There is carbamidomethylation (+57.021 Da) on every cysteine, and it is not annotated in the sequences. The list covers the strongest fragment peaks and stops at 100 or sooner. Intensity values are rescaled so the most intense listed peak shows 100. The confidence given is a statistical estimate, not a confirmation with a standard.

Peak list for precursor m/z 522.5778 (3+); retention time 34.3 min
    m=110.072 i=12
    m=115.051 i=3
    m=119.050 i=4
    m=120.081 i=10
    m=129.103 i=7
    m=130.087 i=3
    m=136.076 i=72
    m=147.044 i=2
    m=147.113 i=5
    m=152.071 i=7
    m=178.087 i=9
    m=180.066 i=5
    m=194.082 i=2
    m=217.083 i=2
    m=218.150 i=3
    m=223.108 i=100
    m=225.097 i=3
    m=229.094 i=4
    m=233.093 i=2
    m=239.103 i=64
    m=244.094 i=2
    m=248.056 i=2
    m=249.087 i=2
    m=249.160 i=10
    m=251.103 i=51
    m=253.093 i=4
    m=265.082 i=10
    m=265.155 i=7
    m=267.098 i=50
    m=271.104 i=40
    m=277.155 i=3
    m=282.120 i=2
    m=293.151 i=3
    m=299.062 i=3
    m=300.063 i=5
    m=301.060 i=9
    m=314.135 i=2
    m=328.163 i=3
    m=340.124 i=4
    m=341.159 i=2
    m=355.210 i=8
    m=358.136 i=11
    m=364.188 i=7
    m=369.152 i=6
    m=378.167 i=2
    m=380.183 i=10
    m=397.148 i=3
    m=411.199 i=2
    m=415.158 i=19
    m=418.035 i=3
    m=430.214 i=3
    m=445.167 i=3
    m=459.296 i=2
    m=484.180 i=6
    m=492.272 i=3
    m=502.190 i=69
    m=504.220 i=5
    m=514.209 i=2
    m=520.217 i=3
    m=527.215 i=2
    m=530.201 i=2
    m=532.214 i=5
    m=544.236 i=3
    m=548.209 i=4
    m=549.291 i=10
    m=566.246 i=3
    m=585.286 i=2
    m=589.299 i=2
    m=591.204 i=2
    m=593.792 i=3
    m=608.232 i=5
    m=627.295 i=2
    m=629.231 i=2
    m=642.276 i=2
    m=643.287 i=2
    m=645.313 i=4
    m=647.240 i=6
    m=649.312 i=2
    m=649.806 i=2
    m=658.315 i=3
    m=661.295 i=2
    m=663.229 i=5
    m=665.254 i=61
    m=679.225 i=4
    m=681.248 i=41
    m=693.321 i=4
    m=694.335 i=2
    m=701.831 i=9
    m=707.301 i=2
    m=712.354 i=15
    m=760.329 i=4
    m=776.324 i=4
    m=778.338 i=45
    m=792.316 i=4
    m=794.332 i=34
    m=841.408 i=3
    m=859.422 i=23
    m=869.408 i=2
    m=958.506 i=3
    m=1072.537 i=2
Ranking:
1. YSENNVFYGHHAK	confident, 99%
Mods: none | Chemical formula: C71H96N20O21 | Calculated monoisotopic mass: 1564.7059 Da | Error: +3.6 ppm | Matched intensity: 37% | Cleavages seen: 12 of 12 | From protein: WD repeat-containing protein 1 (WDR1, O75083) | Residues: 522-534 | Order taken from the database: none
Ion assignments: 110.07: immonium H, 120.08: immonium F, 129.10: y1-H2O, 130.09: y1-NH3, 136.08: immonium Y, 147.11: y1, 218.15: y2, 223.11: a2, 233.09: b2-H2O, 251.10: b2, 328.16: internal NNV, 340.12: internal ENN-H2O, 355.21: y3, 358.14: internal ENN, 430.21: y7++, 445.17: internal SENN, 492.27: y4, 549.29: y5, 591.20: b5-NH3, 593.79: y10++, 608.23: b5, 649.31: y11-H2O++, 649.81: y11-NH3++, 658.32: y11++, 693.32: y12-NH3++, 701.83: y12++, 707.30: b6, 712.35: y6, 859.42: y7, 1072.54: y9

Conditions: The biological source of the sample is Homo sapiens. Note that fragmentation was by HCD.